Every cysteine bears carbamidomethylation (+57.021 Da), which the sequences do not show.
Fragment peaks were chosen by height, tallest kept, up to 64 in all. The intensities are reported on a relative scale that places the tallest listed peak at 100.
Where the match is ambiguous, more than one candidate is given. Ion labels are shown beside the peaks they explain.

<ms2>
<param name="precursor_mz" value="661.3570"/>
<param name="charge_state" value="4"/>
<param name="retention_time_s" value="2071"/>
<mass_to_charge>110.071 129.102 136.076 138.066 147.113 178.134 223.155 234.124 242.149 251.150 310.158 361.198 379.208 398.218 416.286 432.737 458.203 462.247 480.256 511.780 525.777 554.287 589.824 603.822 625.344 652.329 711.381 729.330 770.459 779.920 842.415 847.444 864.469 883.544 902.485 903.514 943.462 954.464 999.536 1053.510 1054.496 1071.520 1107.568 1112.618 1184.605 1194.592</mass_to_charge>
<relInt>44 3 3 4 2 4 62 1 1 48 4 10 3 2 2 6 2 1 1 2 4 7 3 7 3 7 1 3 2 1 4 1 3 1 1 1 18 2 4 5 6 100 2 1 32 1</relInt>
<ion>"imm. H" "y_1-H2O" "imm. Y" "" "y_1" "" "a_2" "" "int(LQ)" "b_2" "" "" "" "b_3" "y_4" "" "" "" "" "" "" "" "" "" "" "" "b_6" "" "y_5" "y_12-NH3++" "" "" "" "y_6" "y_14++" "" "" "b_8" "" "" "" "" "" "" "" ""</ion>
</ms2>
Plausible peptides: {"IHFIEAQDLQGKDTYLK[Biotin]GLVK": 0.40}

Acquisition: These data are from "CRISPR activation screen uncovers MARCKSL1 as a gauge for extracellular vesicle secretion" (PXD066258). Sample species: Homo sapiens. Proteolytic enzyme: trypsin. The fragmentation method was HCD.